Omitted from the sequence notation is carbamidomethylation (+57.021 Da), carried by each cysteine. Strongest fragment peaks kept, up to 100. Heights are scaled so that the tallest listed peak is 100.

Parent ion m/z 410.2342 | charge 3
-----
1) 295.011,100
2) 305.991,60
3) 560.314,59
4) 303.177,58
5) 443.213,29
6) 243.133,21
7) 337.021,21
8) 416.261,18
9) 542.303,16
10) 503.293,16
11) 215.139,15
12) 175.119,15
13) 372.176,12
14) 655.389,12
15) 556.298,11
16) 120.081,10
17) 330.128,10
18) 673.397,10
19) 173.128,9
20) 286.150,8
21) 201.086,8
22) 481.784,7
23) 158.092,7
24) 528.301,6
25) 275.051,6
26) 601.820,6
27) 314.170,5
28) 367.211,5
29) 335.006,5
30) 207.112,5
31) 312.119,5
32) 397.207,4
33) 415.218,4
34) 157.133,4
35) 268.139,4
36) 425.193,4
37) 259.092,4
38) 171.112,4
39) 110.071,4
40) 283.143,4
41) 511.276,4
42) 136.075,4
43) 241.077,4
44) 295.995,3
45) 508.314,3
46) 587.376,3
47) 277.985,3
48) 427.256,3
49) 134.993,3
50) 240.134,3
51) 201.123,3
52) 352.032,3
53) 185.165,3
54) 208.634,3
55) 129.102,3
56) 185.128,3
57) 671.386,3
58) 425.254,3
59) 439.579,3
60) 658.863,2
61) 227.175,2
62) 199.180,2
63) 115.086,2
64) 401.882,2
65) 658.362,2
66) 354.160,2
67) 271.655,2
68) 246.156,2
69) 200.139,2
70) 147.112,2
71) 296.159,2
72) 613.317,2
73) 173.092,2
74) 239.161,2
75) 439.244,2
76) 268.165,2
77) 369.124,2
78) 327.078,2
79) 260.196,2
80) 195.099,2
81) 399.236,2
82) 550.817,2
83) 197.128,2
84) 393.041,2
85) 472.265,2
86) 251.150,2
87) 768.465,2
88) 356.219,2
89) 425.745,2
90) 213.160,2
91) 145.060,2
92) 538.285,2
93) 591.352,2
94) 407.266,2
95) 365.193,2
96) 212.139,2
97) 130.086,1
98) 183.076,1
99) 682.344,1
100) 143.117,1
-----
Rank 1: LEEAILGSIGAR 99%
Theoretical neutral mass: 1227.6823 Da
Error: -1.2 ppm
Bonds covered: 10 of 11
Source protein: Dedicator of cytokinesis protein 7 (DOCK7, Q96N67)
Taxon: Homo sapiens
Peak annotations: LG-CO internal 143.117, GS internal 145.060, AI-CO internal 157.133, y1-NH3 158.092, LG internal 171.112, EA-CO internal 173.092, SI-CO internal 173.128, y1 175.119, EA-H2O internal 183.076, AI internal 185.128, IL-CO internal 199.180, EA internal 201.086, SI internal 201.123, y4^2 208.634, a2 215.139, IL internal 227.175, b2 243.133, y2 246.156, EE internal 259.092, y6-H2O^2 271.655, y3-NH3 286.150, EAI-H2O internal 296.159, y3 303.177, EEA-H2O internal 312.119, EAI internal 314.170, EEA internal 330.128, b3 372.176, y4-NH3 399.236, a4 415.218, y4 416.261, EAIL internal 427.256, b4 443.213, y5 503.293, a5 528.301, b5-H2O 538.285, y6-H2O 542.303, b5 556.298, y6 560.314, y7-H2O 655.389, y7 673.397, y8-H2O 768.465

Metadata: This one is from Homo sapiens. The peptides result from digestion with trypsin. Fragmentation was done with HCD.